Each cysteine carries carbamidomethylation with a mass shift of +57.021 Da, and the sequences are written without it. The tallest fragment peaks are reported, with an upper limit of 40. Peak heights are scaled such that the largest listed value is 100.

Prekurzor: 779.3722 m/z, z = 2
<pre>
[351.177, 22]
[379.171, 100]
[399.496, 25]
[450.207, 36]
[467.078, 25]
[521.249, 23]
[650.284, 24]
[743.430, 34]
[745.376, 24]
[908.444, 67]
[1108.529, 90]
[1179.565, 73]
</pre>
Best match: [Formyl]-VGGHAAEYGAEALER
Certainty: about even, 40%
Neutral mass: 1556.730 Da
Matched peaks: 745.376 -> y7+; 908.444 -> y8+; 1108.529 -> y10+; 1179.565 -> y11+; 379.171 -> b4+; 450.207 -> b5+; 521.249 -> b6+; 650.284 -> b7+; 351.177 -> a4+

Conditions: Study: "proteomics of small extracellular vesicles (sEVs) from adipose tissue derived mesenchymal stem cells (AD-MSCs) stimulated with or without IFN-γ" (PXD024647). Species: Homo sapiens. Sample details: strain: adipose tissue-derived mesenchymal stem cells (passage 4); material: small extracellular vesicles from culture supernatant; treatment: interferon gamma pre-conditioning; medium: serum-free advanced DMEM with GlutaMAX; time: 48 h conditioning; extract: ultracentrifugation-enriched small extracellular vesicles, tryptic digest. Digestion: trypsin. MS/MS acquired on Q Exactive HF.